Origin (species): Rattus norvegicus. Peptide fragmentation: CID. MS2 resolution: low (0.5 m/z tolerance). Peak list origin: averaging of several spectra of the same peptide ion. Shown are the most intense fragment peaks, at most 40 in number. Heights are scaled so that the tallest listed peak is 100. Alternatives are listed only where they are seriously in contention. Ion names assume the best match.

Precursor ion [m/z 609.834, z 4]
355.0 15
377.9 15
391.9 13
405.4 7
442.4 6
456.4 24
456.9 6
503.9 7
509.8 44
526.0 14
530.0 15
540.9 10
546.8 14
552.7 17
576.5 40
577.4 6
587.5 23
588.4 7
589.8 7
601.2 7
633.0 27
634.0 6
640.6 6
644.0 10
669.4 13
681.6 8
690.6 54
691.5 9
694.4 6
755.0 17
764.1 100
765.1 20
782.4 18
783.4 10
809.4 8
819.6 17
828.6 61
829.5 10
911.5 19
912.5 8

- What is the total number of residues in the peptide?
  The peptide has 21 residues.

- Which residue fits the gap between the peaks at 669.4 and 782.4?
  For a gap of 113.0, the match is leucine or isoleucine (L/I), with residue mass 113.1.

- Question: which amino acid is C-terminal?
  It is lysine (K).

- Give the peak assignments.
  809.4 -> y7, 405.4 -> y7++, 526.0 -> y9++ +QI, 576.5 -> y10++ +T, 633.0 -> y11++ +L, 669.4 -> b6, 782.4 -> b7 +L, 391.9 -> b7++, 911.5 -> b8 +E, 456.4 -> b8++, 530.0 -> b9++ +F, 783.4 -> b7 isotope, 912.5 -> b8 isotope

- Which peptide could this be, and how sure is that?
  KQILEGLEFNLTQIPEADIHK
Estimated probability: 99%